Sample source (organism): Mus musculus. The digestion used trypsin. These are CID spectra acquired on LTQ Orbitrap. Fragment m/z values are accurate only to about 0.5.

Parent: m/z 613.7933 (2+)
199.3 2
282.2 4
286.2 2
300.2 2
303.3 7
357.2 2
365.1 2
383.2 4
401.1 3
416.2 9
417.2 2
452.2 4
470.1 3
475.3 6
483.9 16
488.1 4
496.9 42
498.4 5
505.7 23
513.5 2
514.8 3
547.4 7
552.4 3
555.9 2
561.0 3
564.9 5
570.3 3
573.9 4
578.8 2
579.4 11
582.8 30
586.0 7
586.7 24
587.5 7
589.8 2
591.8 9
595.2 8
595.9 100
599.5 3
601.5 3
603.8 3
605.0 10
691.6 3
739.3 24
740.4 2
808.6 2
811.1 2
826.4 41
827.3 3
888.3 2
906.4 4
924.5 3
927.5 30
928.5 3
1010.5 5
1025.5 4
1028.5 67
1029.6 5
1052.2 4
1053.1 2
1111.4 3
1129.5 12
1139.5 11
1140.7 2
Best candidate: PTTTSC(cam)YLQR
Posterior probability: 0.99
Mass error: -3.3 ppm | Intensity explained: 45% | Bonds covered: 8 of 9 | Precursor neutral mass: 1225.572 Da
Peak assignments: 303.3 y2, 416.2 y3, 579.4 y4, 739.3 y5, 826.4 y6, 927.5 y7, 1028.5 y8, 514.8 y8++, 1129.5 y9, 300.2 b3, 401.1 b4, 488.1 b5, 924.5 b8, 286.2 y2-NH3, 1010.5 y8-H2O, 505.7 y8-H2O++, 282.2 b3-H2O, 383.2 b4-H2O, 906.4 b8-H2O, 605.0 prec-H2O++, 417.2 y3 13C, 740.4 y5 13C, 827.3 y6 13C, 928.5 y7 13C, 1029.6 y8 13C